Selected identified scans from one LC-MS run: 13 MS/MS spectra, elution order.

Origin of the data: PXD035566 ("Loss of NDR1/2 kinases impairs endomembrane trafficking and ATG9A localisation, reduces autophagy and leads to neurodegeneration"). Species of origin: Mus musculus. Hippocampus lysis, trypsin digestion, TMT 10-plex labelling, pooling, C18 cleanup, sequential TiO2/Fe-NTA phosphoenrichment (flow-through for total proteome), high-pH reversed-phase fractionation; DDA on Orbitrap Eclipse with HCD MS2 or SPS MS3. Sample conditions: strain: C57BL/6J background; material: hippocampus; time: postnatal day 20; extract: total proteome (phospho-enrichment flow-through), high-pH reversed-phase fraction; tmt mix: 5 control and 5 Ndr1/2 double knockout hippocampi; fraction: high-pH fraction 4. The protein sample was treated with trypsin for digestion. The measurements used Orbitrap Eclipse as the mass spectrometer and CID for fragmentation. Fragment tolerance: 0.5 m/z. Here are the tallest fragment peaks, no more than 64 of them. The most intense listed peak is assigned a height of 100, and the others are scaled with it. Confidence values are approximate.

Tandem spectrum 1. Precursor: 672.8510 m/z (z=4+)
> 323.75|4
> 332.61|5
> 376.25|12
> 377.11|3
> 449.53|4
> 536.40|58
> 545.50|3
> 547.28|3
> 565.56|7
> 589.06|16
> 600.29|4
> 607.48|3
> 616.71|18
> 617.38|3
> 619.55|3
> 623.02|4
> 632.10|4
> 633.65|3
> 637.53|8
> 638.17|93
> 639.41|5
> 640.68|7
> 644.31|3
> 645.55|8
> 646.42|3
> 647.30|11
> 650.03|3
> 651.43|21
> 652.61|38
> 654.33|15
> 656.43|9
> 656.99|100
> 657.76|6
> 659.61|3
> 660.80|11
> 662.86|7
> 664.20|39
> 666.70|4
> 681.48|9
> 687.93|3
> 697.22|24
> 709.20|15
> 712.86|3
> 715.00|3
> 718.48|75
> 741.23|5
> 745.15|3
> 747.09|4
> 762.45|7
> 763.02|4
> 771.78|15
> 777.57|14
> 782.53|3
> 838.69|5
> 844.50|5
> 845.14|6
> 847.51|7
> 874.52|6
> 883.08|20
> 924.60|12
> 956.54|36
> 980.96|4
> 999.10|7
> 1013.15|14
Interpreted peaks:
mz,ion
376.25,y1
377.11,y1 13C
536.40,y2
547.28,b3
589.06,b13 3+
638.17,b14 3+
718.48,b16 3+
771.78,b17 3+
777.57,y4
847.51,b12 2+
883.08,b13 2+
924.60,y5
956.54,b14 2+
1013.15,b15 2+
Assignment: [+229.1629]-STERETRQEYALAM[+15.9949]IQC[+57.0215]K[+229.1629] (confidence 0.99)
Theoretical neutral mass: 2687.3777 Da
Matched intensity: 44%

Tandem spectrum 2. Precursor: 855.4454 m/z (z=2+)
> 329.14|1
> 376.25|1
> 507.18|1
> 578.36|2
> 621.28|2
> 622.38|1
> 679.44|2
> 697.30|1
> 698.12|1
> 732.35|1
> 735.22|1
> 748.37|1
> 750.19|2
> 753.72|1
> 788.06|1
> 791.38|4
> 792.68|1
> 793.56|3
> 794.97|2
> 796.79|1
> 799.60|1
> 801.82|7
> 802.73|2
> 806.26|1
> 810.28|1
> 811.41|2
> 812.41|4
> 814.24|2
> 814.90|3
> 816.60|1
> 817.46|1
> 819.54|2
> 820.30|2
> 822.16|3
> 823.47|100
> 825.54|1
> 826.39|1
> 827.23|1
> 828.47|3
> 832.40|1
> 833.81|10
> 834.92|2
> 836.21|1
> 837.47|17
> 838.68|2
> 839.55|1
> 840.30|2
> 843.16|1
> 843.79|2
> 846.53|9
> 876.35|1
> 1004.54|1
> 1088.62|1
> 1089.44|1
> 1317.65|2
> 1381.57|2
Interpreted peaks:
mz,ion
819.54,y6
846.53,parent-H2O 2+
Assignment: [+229.1629]-VYENVGLM[+15.9949]QQQR (confidence 0.90)
Theoretical neutral mass: 1708.8769 Da
Matched intensity: 5%

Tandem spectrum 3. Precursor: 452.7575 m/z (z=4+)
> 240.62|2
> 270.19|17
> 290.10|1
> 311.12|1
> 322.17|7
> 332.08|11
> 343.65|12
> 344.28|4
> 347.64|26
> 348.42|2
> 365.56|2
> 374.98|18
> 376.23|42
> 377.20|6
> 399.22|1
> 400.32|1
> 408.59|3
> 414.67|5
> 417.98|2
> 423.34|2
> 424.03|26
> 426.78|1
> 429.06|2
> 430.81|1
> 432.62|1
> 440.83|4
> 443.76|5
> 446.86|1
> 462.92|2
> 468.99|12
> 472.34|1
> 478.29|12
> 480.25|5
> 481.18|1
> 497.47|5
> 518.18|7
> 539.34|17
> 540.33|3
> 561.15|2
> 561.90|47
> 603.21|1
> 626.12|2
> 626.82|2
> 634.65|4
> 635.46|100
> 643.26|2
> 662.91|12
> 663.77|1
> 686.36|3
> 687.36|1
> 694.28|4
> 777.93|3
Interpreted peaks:
mz,ion
270.19,y2 2+
332.08,b6 3+
343.65,y3 2+
374.98,b7 3+
376.23,y1
377.20,y1 13C
424.03,b8 3+
440.83,b5 2+
539.34,y2
540.33,y2 13C
561.90,b7 2+
635.46,b8 2+
686.36,y3
687.36,y3 13C
Assignment: [+229.1629]-ERLHDIEFYK[+229.1629] (confidence 0.98)
Theoretical neutral mass: 1807.0034 Da
Matched intensity: 67%

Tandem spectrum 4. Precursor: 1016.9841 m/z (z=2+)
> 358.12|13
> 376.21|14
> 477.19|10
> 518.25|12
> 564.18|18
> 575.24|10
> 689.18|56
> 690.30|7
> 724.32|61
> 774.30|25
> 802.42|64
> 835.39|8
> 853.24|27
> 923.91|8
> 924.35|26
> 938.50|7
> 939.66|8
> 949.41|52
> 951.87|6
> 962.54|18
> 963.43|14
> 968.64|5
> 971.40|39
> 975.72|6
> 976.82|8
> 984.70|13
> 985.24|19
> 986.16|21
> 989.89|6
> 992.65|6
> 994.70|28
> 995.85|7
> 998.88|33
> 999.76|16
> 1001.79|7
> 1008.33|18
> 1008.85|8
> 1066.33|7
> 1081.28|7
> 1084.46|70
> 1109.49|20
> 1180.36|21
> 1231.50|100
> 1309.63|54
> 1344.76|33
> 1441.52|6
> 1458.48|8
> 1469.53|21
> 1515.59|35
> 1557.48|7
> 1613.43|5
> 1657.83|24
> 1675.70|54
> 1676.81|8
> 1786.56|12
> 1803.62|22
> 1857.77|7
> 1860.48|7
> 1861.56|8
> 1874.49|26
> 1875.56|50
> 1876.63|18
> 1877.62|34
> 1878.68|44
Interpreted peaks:
mz,ion
358.12,b1
376.21,y1
477.19,y2
518.25,b2
564.18,y3
575.24,b3
689.18,b4
690.30,b4 13C
724.32,y4
774.30,a5
802.42,b5
835.39,y5-H2O
853.24,y5
924.35,y6
949.41,b6
1008.85,parent-NH3 2+
1066.33,y7-H2O
1084.46,y7
1109.49,b7
1180.36,b8
1231.50,y8
1309.63,b9
1344.76,y9
1458.48,y10
1469.53,b10
1515.59,y11
1657.83,b12
1675.70,y12
1676.81,y12 13C
Assignment: [+229.1629]-QC[+57.0215]GNIFC[+57.0215]AEC[+57.0215]STK[+229.1629] (confidence 0.99)
Theoretical neutral mass: 2031.9582 Da
Matched intensity: 61%

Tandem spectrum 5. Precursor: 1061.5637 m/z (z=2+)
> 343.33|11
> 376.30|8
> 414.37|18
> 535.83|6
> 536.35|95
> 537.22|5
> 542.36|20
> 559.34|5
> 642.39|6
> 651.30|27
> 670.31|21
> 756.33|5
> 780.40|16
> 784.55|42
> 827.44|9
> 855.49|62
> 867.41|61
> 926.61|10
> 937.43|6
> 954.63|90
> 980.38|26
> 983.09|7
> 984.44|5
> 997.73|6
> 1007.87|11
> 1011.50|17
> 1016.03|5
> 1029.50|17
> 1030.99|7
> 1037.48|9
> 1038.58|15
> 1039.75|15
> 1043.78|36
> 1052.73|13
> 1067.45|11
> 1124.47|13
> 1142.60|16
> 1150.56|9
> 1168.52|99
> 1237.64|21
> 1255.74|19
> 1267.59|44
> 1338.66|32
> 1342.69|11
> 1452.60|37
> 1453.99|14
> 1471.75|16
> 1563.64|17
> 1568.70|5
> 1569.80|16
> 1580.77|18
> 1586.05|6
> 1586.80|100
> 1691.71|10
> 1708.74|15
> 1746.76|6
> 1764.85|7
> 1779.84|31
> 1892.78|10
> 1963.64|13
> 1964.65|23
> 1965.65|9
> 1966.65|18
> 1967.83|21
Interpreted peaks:
mz,ion
343.33,b1
376.30,y1
414.37,b2
536.35,y2
537.22,y2 13C
542.36,b3
642.39,a4
651.30,y3
670.31,b4
756.33,a5
780.40,y4
784.55,b5
827.44,a6
855.49,b6
867.41,y5
937.43,b7-NH3
954.63,b7
980.38,y6
1037.48,b8-H2O
1038.58,b8-NH3
1052.73,parent-H2O 2+
1067.45,y7
1142.60,b9
1150.56,y8-H2O
1168.52,y8
1237.64,b10-H2O
1255.74,b10
1267.59,y9
1338.66,y10
1342.69,b11
1452.60,y11
1471.75,b12
1563.64,y12-NH3
1568.70,b13-H2O
1569.80,b13-NH3
1580.77,y12
1586.80,b13
1691.71,y13-NH3
1708.74,y13
1746.76,b14
1779.84,y14
Assignment: [+229.1629]-LAQQNAVTSLSEDC[+57.0215]K[+229.1629] (confidence 0.99)
Theoretical neutral mass: 2121.1142 Da
Matched intensity: 80%

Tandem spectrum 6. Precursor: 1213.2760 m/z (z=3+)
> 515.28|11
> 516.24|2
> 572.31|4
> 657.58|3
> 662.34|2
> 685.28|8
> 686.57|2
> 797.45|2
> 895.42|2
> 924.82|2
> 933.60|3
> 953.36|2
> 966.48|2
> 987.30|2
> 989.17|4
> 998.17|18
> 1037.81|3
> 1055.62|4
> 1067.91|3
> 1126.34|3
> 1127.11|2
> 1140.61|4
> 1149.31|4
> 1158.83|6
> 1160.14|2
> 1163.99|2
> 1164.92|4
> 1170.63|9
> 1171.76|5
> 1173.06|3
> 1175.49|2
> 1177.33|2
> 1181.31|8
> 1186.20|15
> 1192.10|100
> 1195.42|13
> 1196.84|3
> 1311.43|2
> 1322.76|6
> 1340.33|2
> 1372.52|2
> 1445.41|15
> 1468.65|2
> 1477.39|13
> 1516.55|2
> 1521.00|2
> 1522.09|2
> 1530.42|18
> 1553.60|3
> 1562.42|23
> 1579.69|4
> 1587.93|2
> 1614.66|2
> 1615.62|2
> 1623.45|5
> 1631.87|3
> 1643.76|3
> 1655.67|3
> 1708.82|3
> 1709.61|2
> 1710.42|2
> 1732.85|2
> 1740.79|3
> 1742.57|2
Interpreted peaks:
mz,ion
515.28,b3
516.24,b3 13C
572.31,b4
662.34,y4
685.28,b5
933.60,y14 2+
966.48,b8
989.17,y15-H2O 2+
998.17,y15 2+
1055.62,y16 2+
1158.83,b20 2+
1322.76,y9
1477.39,y24 2+
1562.42,y26 2+
1631.87,b28 2+
1643.76,b14
Assignment: [+229.1629]-VADGLPLAASM[+15.9949]QEDEQSGRDLQQYQSQAK[+229.1629] (confidence 0.99)
Theoretical neutral mass: 3636.8095 Da
Matched intensity: 29%

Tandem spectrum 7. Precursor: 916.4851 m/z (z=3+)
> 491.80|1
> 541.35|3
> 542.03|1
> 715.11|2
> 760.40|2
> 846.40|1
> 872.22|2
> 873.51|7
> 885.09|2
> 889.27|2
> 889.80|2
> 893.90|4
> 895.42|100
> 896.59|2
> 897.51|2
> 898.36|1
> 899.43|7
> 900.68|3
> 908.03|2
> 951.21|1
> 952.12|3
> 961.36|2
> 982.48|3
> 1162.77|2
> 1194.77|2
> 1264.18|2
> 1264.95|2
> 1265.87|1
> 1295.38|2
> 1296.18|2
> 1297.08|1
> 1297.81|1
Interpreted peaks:
mz,ion
541.35,y8 2+
715.11,y11 2+
885.09,y14-H2O 2+
893.90,y14 2+
982.48,y7
Assignment: [+229.1629]-IQM[+15.9949]LDDTQEAFEVPQRAPGK[+229.1629] (confidence 0.90)
Theoretical neutral mass: 2746.4366 Da
Matched intensity: 9%

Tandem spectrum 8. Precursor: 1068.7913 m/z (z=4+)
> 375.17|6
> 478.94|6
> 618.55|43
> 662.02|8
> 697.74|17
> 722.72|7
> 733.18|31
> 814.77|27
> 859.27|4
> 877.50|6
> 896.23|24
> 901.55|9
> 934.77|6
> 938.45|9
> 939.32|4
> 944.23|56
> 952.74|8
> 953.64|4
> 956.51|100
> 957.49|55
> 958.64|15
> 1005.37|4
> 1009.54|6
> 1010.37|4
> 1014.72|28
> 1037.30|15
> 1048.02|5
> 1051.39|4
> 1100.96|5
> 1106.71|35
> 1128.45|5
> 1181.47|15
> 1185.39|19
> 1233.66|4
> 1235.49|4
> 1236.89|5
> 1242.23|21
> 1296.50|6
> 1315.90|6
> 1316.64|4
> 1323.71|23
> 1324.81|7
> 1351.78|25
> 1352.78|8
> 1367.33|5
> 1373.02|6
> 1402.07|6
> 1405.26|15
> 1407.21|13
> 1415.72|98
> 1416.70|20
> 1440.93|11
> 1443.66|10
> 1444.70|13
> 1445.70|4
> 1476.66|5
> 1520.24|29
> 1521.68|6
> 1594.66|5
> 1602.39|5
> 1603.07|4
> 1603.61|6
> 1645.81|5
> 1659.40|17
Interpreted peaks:
mz,ion
478.94,y8 2+
618.55,b8 2+
662.02,b9 2+
697.74,b10 2+
733.18,b11 2+
814.77,b12 2+
859.27,y7
896.23,b13 2+
901.55,b21 3+
944.23,b22 3+
952.74,b14 2+
956.51,y8
957.49,y8 13C
1009.54,b15 2+
1106.71,b26 3+
1181.47,b18 2+
1185.39,y20 2+
1235.49,b8
1315.90,b20 2+
1443.66,y12
1602.39,b25 2+
Assignment: [+229.1629]-SREYQLNDSAAYYLNDLDRIAQPNYIPTQQDVLR (confidence 0.90)
Theoretical neutral mass: 4271.1450 Da
Matched intensity: 49%

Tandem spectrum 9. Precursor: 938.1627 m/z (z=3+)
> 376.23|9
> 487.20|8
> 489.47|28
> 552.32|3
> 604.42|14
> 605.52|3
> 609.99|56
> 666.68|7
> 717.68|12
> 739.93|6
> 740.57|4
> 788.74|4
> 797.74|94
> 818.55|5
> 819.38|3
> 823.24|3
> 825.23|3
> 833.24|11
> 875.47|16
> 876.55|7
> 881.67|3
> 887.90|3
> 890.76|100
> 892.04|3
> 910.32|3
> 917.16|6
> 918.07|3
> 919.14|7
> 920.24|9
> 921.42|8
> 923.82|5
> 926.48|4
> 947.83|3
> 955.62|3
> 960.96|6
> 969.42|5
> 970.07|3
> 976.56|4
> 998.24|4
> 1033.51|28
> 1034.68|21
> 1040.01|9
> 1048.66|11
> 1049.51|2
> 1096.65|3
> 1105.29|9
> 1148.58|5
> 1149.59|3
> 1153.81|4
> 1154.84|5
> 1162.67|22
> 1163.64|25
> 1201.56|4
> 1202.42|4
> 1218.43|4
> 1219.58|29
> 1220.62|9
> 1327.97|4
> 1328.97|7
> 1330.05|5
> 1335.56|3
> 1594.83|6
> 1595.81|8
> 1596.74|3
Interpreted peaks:
mz,ion
376.23,y1
487.20,b2
552.32,b7 2+
604.42,y3
605.52,y3 13C
609.99,b8 2+ or y10 2+
739.93,b10 2+
797.74,y13 2+ or b11 2+
818.55,y5
819.38,y5 13C
833.24,b12 2+
875.47,y6
876.55,y6 13C
890.76,b13 2+
919.14,b14 2+
920.24,y15-H2O 2+ or y15-NH3 2+
969.42,b15 2+
976.56,y7
1033.51,y8
1034.68,y8 13C
1048.66,b17 2+
1105.29,b18 2+
1148.58,y9
1149.59,y9 13C
1162.67,b19 2+
1163.64,y19 2+
1219.58,y10
1220.62,y10 13C
1594.83,y13
Assignment: [+229.1629]-QEIREAFDLFDADGTGTIDIK[+229.1629] (confidence 0.99)
Theoretical neutral mass: 2811.4696 Da
Matched intensity: 74%

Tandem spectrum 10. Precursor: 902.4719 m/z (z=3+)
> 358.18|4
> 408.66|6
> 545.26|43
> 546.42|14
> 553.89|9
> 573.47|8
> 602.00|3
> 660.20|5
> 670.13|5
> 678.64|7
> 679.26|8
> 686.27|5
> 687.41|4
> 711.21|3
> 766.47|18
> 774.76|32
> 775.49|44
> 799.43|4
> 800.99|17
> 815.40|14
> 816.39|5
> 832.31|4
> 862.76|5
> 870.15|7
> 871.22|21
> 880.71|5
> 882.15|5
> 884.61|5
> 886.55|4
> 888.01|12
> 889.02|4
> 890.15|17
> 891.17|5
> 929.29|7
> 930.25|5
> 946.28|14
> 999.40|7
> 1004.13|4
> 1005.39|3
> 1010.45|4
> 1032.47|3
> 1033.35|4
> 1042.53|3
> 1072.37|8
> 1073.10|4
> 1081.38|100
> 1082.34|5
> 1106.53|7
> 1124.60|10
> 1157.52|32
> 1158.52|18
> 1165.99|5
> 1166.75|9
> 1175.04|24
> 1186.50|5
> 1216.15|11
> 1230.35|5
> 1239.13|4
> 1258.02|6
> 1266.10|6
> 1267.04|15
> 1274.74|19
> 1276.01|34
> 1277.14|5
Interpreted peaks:
mz,ion
545.26,y5
546.42,y5 13C
573.47,b3
602.00,y11 2+
660.20,y6
686.27,b4
774.76,y14 2+
799.43,y7-NH3
815.40,b5
832.31,y15 2+
946.28,y17 2+
1010.45,y18 2+
1042.53,b7
1081.38,b17 2+
1157.52,b8
1158.52,b8 13C
1175.04,y21 2+
1266.10,b21 2+
Assignment: [+229.1629]-QTNLENLDQAFSVAERDLGVTR (confidence 0.99)
Theoretical neutral mass: 2704.3983 Da
Matched intensity: 45%

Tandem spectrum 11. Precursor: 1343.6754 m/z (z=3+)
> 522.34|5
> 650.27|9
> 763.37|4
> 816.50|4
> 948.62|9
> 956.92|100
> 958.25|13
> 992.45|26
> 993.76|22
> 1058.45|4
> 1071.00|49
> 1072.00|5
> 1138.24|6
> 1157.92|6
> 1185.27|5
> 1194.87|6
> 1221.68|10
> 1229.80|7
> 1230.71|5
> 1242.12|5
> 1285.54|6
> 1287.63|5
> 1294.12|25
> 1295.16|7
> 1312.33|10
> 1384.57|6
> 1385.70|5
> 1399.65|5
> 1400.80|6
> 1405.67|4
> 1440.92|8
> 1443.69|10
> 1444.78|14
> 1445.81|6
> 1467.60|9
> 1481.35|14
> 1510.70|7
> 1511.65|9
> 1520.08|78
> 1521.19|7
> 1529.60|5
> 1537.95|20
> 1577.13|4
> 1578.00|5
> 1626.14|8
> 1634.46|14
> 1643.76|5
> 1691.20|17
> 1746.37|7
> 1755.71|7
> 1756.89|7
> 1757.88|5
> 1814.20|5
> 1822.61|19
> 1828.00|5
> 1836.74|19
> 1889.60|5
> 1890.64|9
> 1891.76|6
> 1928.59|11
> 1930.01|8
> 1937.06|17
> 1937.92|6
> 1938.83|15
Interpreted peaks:
mz,ion
522.34,b2
650.27,b3
763.37,b4
956.92,y16 2+
992.45,b6
1071.00,y18 2+
1221.68,b9
1229.80,b19 2+
1242.12,y21 2+
1294.12,b20 2+
1384.57,b10
1385.70,b10 13C
1399.65,b22 2+
1443.69,y12
1529.60,b11-H2O
1643.76,b12-NH3
1691.20,b27-H2O 2+
Assignment: [+229.1629]-EYQLNDSAAYYLNDLDRIAQPNYIPTQQDVLR (confidence 0.90)
Theoretical neutral mass: 4028.0119 Da
Matched intensity: 38%

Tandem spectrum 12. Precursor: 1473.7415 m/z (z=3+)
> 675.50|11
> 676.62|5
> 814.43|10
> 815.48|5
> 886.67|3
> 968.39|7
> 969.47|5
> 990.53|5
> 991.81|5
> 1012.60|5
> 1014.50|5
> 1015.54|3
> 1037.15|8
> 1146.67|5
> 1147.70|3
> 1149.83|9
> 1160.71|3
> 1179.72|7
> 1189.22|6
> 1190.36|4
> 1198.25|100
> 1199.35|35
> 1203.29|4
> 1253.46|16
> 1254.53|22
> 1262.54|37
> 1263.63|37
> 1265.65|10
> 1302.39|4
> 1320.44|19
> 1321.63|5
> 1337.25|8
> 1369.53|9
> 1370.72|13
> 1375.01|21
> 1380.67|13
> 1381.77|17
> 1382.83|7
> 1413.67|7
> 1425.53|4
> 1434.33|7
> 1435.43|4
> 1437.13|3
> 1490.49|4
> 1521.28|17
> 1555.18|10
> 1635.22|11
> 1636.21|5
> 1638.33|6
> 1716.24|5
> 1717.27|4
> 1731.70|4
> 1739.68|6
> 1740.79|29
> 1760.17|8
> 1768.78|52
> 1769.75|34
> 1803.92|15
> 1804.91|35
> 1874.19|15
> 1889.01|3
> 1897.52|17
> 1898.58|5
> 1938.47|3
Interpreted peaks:
mz,ion
675.50,y4
676.62,y4 13C
814.43,b7
815.48,b7 13C
990.53,y7
1146.67,y9
1147.70,y9 13C
1253.46,y21-H2O 2+
1262.54,y21 2+
1369.53,y23 2+
1380.67,y11
1739.68,y29 2+
1803.92,y31 2+
Assignment: [+42.0106]-AADISQWAGPLC[+57.0215]LQEVDEPPQHALRVDYAGVTVDELGK[+229.1629] (confidence 0.90)
Theoretical neutral mass: 4418.2056 Da
Matched intensity: 18%

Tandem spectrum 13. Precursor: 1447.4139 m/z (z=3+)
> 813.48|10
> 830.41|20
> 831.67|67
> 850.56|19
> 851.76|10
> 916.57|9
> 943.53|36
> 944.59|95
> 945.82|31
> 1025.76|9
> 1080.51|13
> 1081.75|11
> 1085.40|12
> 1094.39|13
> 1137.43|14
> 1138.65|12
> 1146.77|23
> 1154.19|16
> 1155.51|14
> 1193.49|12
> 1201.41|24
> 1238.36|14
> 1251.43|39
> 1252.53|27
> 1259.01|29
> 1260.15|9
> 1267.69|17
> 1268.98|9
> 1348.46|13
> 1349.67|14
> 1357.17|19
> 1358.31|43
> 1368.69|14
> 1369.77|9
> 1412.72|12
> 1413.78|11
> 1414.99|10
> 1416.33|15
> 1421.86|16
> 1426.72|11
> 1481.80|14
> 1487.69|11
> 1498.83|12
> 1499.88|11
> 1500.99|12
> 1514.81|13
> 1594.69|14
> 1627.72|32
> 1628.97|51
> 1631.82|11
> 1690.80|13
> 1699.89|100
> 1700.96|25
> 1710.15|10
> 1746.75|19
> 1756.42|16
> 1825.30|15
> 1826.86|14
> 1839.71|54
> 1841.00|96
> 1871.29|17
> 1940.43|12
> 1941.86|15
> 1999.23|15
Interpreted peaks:
mz,ion
813.48,b6-NH3
830.41,b6
850.56,y7
943.53,b7
1025.76,y18 2+ or y27 3+
1080.51,y9
1094.39,y19 2+
1193.49,y10
1201.41,y21 2+
1251.43,b21 2+
1259.01,y22 2+
1357.17,b23 2+
1421.86,y25 2+
1481.80,b12-NH3
1487.69,y26 2+
1498.83,b12
1499.88,b12 13C
1514.81,y13
1594.69,y28 2+
1627.72,y14
1839.71,y16
1999.23,y36 2+
Assignment: [+229.1629]-NGSITQIPILTMPNDDITHPIPDLTGYITEGQIYVDR (confidence 0.99)
Theoretical neutral mass: 4339.2249 Da
Matched intensity: 31%